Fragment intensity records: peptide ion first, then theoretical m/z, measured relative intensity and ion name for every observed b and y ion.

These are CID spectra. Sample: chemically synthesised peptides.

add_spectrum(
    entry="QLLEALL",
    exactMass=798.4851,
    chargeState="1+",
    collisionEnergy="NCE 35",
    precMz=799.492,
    mass=[355.234, 445.266, 484.277, 555.314, 558.350, 668.398, 671.434],
    rel=[4, 3, 7, 28, 5, 100, 1],
    ion=["b3+", "y4+", "b4+", "b5+", "y5+", "b6+", "y6+"]
)

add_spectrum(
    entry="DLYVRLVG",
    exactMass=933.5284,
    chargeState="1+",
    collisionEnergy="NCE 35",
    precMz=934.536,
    mass=[392.182, 444.293, 491.250, 543.361, 647.351, 706.425, 760.435, 819.509, 859.504],
    rel=[4, 1, 2, 2, 12, 3, 5, 100, 11],
    ion=["b3+", "y4+", "b4+", "y5+", "b5+", "y6+", "b6+", "y7+", "b7+"]
)

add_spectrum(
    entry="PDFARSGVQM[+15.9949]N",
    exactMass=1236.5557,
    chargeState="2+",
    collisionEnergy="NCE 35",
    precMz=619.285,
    mass=[213.087, 280.096, 360.155, 408.155, 431.193, 479.741, 507.223, 513.245, 553.258, 564.245, 570.759, 587.294, 651.277, 674.326, 731.347, 807.378, 830.416, 878.415, 958.474, 1025.483, 1105.510, 1140.510],
    rel=[10, 14, 5, 8, 6, 15, 6, 11, 57, 3, 5, 100, 13, 7, 5, 11, 36, 10, 33, 12, 4, 3],
    ion=["b2+", "y2+", "b3+", "y3+", "b4+", "b9++", "y4+", "y9++", "b10++", "y5+", "y10++", "b5+", "y6+", "b6+", "b7+", "y7+", "b8+", "y8+", "b9+", "y9+", "b10+", "y10+"]
)

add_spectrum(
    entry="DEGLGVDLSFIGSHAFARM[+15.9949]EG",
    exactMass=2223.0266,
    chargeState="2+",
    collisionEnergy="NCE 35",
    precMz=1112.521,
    mass=[415.182, 472.204, 508.218, 539.740, 571.272, 579.255, 596.282, 669.817, 686.299, 713.333, 714.344, 726.324, 749.862, 769.875, 797.361, 799.383, 823.396, 827.388, 858.915, 876.922, 886.415, 905.433, 934.420, 936.966, 961.975, 990.486, 1010.483, 1021.452, 1033.484, 1055.007, 1075.005, 1078.474, 1146.568, 1191.557, 1203.589, 1290.621, 1338.626, 1425.658, 1427.680, 1498.717, 1538.742, 1645.786, 1653.769, 1716.823, 1809.859],
    rel=[4, 15, 7, 6, 7, 13, 2, 7, 9, 7, 7, 20, 7, 22, 30, 13, 7, 28, 7, 13, 7, 39, 22, 19, 13, 59, 9, 20, 17, 100, 72, 78, 7, 30, 4, 4, 31, 33, 15, 20, 31, 13, 22, 11, 7],
    ion=["b4+", "b5+", "y4+", "y10++", "b6+", "y5+", "y11++", "y12++", "b7+", "y13++", "b14++", "y6+", "b15++", "y14++", "y7+", "b8+", "b16++", "y15++", "b17++", "y16++", "b9+", "y17++", "y8+", "b18++", "y18++", "y19++", "b19++", "y9+", "b10+", "y20++", "b20++", "y10+", "b11+", "y11+", "b12+", "b13+", "y12+", "y13+", "b14+", "b15+", "y14+", "b16+", "y15+", "b17+", "y17+"]
)